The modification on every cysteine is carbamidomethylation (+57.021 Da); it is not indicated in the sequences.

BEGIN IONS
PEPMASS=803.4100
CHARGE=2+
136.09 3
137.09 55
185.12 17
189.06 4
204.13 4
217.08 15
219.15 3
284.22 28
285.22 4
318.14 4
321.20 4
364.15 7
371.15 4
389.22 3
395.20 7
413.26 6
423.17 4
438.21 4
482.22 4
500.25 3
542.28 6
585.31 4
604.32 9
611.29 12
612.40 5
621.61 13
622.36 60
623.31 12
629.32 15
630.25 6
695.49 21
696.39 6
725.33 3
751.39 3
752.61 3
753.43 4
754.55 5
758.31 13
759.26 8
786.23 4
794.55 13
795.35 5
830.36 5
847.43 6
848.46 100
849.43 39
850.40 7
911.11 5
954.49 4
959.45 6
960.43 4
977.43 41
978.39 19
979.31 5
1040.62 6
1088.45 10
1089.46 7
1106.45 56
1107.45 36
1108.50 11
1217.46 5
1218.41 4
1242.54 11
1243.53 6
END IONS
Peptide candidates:
  TDFK(+8.01)EEPEPGFK(+8.01)R(+10.01) (prob. 0.99)
PTMs: a heavy SILAC label on K4, a heavy SILAC label on K12 and a heavy SILAC label on R13 | Chemical formula: C53[13C]18H106N10[15N]8O23 | Calculated monoisotopic mass: 1604.8045 Da | Bonds covered: 9 of 12 | Source protein: Glutamine--tRNA ligase (QARS1, P47897) | Protein's organism: Homo sapiens
Labelled peaks: 185.12 = y_1; 189.06 = a_2; 217.08 = b_2; 321.20 = y_2; 364.15 = b_3; 482.22 = b_4-H2O; 500.25 = b_4; 604.32 = y_5-H2O; 611.29 = b_5-H2O; 622.36 = y_5; 623.31 = y_5 isotope; 629.32 = b_5; 630.25 = b_5 isotope; 695.49 = y_11++; 751.39 = y_6; 758.31 = b_6; 759.26 = b_6 isotope; 794.55 = p-H2O++; 830.36 = y_7-H2O; 848.46 = y_7; 849.43 = y_7 isotope; 959.45 = y_8-H2O; 977.43 = y_8; 978.39 = y_8 isotope; 1088.45 = y_9-H2O; 1106.45 = y_9; 1107.45 = y_9 isotope; 1242.54 = y_10; 1243.53 = y_10 isotope

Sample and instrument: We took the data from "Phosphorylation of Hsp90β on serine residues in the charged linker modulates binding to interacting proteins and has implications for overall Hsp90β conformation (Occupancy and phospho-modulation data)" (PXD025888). The sample under study is from Homo sapiens. Instrument = Orbitrap Fusion. Low-resolution MS/MS; allow 0.5 m/z on fragment masses.